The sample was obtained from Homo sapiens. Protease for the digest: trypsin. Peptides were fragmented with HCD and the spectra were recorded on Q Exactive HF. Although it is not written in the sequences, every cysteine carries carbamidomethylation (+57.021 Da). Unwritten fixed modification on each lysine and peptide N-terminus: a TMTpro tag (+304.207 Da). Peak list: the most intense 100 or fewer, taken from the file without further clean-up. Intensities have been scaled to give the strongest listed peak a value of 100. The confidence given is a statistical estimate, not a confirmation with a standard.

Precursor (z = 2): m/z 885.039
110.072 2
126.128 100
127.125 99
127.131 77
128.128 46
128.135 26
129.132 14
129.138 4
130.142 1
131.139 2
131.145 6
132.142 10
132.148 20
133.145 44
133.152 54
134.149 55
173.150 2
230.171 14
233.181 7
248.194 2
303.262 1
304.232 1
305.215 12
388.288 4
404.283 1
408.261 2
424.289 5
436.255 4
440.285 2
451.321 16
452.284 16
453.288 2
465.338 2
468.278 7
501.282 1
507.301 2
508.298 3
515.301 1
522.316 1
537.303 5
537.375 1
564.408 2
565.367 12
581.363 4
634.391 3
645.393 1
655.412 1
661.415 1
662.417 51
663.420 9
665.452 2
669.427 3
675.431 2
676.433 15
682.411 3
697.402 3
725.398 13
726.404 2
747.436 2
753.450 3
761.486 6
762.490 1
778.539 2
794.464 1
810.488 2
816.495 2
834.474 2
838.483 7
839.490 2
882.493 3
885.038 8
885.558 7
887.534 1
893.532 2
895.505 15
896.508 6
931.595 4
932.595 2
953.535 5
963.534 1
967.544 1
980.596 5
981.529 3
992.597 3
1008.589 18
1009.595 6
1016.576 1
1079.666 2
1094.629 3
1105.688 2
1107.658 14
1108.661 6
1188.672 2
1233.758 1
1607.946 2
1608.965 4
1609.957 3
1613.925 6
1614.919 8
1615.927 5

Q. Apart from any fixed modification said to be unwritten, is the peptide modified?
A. No, nothing to report.

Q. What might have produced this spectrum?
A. FLCIGLVPNK (confidence 0.99)

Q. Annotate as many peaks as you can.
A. 126.128 (tag reporter), 127.125 (tag reporter), 127.131 (tag reporter), 128.128 (tag reporter), 128.135 (tag reporter), 129.132 (tag reporter), 129.138 (tag reporter), 130.142 (tag reporter), 131.139 (tag reporter), 131.145 (tag reporter), 132.142 (tag reporter), 132.148 (tag reporter), 133.145 (tag reporter), 133.152 (tag reporter), 134.149 (tag reporter), 305.215 (intact tag), 424.289 (a1), 451.321 (y1), 452.284 (b1), 453.288 (b1 13C), 537.375 (a2), 565.367 (b2), 645.393 (y3-NH3), 662.417 (y3), 663.420 (y3 13C), 697.402 (a3), 725.398 (b3), 726.404 (b3 13C), 761.486 (y4), 762.490 (y4 13C), 810.488 (a4), 838.483 (b4), 839.490 (b4 13C), 885.038 (p++), 895.505 (b5), 896.508 (b5 13C), 931.595 (y6), 932.595 (y6 13C), 980.596 (a6), 1008.589 (b6), 1009.595 (b6 13C), 1079.666 (a7), 1107.658 (b7), 1108.661 (b7 13C)

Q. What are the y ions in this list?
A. y1, y3, y4 and y6.

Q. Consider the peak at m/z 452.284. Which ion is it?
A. m/z 452.284 = b1; the first residue (F), charge 1+.

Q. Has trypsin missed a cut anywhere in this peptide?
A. Zero missed sites.

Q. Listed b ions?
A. b1, b2, b3, b4, b5, b6 and b7.